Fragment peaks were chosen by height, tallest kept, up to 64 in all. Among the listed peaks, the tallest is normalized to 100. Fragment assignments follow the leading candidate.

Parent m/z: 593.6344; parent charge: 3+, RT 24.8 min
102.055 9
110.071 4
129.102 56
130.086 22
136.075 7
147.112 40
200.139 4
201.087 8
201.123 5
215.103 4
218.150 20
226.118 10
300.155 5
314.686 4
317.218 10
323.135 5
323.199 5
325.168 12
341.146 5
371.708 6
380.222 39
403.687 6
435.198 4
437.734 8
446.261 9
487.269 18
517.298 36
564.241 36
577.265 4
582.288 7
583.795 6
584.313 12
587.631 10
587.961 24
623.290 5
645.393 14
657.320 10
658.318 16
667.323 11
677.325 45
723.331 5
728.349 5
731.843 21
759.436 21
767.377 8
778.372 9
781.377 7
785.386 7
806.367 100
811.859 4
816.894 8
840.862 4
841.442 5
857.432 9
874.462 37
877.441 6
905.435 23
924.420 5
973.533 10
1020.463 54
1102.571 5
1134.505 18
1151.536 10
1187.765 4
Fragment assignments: b6 (806.367), y1-H2O (129.102), b8 (1020.463), b5 (677.325), y1 (147.112), y7(2+) (380.222), y8 (874.462), b4 (564.241), y5 (517.298), precursor-NH3(3+) (587.961), b7 (905.435), y1-NH3 (130.086), y7 (759.436), b12(2+) (731.843), y2 (218.150), y9(2+) (487.269), b9 (1134.505), b11-H2O(2+) (658.318), y6 (645.393), b11(2+) (667.323), precursor-H2O(3+) (587.631), y3 (317.218), y9 (973.533), y4 (446.261), y8-NH3 (857.432), Imm-E (102.055), a6 (778.372), b14(2+) (816.894), int AE (201.087), y8(2+) (437.734), b13(2+) (781.377), Imm-Y (136.075), a7 (877.441), b6(2+) (403.687), y7-NH3(2+) (371.708), y10 (1102.571), b12-NH3(2+) (723.331), y6(2+) (323.199), y2-NH3 (201.123), b10-NH3(2+) (623.290), int AEV (300.155), y2-H2O (200.139), y6-NH3(2+) (314.686), b3 (435.198), int VD (215.103)
Candidate: YRDEIEVDNKAEVAK - secure
Chemical formula: C76H123N21O28 | Calculated mass: 1777.8846 Da | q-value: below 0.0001 | Order taken from the database: Y1-D3

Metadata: Origin (species): Prevotella intermedia ATCC 25611 = DSM 20706. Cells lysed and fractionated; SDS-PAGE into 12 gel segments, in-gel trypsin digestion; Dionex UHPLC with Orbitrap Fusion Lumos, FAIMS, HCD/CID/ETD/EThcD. Conditions of this sample: strain: ATCC 25611. Enzymatic digestion was performed using trypsin. What were the spectra measured on? Orbitrap Fusion Lumos.